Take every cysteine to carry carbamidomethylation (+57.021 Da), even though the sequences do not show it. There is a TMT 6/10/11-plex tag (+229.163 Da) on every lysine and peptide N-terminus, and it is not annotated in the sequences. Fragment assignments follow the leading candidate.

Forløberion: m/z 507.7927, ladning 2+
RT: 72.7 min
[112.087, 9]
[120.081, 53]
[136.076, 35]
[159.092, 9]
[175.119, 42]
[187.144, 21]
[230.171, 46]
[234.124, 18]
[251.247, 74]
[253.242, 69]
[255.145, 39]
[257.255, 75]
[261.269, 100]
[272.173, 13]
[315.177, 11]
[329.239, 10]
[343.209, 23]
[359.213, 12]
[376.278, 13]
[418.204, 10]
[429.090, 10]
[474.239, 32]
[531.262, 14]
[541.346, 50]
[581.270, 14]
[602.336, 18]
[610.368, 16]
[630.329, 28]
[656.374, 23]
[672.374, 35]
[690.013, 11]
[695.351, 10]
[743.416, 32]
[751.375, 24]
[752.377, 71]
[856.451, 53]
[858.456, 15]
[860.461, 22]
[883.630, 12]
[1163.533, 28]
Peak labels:
ion	m/z
y(1) +R	175.119
y(2) +P	272.173
y(5) +GVL	541.346
y(6) +N[Deamidated]	656.374
b(1) +E	359.213
b(2) +N[Deamidated]	474.239
b(3) +G	531.262
b(4) +V	630.329
b(5) +L	743.416
y(2)-NH3	255.145
a(4)	602.336
Imm-R-NH3	112.087
whole tag	230.171
Best hit: EN[Deamidated]GVLPR
Reliability: 99%
Modifications: deamidation on N2
Calculated mass: 1013.5708 Da
Precursor mass error: -0.0 ppm
Intensity explained: 30%
Bonds covered: 6 of 6
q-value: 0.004
Order not fixed by the main ion series: none

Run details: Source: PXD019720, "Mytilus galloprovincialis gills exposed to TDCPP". Sample source (organism): Mytilus galloprovincialis. Recorded for this sample: run type: fraction series; material: gills; mixed conditions: control, solvent control (acetone) and TDCPP 10 µg/L at 7 and 28 days; extract: high pH reversed-phase peptide fraction; fraction: fraction 1. Enzyme: trypsin. Spectrometer: LTQ Orbitrap Elite.